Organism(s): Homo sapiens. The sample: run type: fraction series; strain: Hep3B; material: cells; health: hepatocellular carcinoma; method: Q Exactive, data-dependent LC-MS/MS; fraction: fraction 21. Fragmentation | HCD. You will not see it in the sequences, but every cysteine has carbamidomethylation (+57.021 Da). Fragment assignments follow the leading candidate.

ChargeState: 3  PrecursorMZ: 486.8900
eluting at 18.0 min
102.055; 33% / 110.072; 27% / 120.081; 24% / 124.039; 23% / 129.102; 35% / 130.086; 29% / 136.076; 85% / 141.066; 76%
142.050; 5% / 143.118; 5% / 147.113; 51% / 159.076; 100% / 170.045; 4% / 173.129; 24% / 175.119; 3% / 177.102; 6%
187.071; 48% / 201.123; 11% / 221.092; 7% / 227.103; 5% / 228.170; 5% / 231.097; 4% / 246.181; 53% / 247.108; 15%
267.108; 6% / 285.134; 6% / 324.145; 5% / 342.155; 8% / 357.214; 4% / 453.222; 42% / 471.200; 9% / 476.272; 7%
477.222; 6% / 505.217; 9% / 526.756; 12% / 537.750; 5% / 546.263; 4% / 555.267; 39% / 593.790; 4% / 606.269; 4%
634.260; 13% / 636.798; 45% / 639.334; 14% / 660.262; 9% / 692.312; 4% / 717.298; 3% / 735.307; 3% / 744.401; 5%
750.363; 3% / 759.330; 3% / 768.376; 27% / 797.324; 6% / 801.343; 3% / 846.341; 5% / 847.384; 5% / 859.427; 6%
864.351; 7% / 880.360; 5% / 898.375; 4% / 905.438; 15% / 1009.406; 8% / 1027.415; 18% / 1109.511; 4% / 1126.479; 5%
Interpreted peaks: 147.113 [y1 +K]; 246.181 [y2 +V]; 476.272 [y4 +TE]; 639.334 [y5 +Y]; 768.376 [y6 +E]; 905.438 [y7 +H]; 453.222 [y7++]; 526.756 [y8++ +F]; 555.267 [y9++ +G]; 636.798 [y10++ +Y]; 187.071 [b2 +GE]; 129.102 [y1-H2O]; 130.086 [y1-NH3]; 228.170 [y2-H2O]; 357.214 [y3-H2O]; 750.363 [y6-H2O]; 546.263 [y9-H2O++]; 692.312 [y11-H2O++]; 159.076 [a2]; 221.092 [internal YG]; 231.097 [internal TE]; 267.108 [internal HE]; 285.134 [internal FH]; 342.155 [internal GFH]; 471.200 [internal GFHE]; 505.217 [internal YGFH]; 102.055 [imm E]; 110.072 [imm H]; 120.081 [imm F]; 136.076 [imm Y]
Match: GEYGFHEYTEVK - 99%
Modifications: none | Molecular formula: C67H91N15O22 | Calculated monoisotopic mass: 1457.6463 Da | Mass error: +1.3 ppm | Share of listed intensity explained: 71% | Bond coverage: 9 of 11 | Source protein: Aldehyde dehydrogenase 1A1 (ALDH1A1, P00352) | Position in protein: 479-490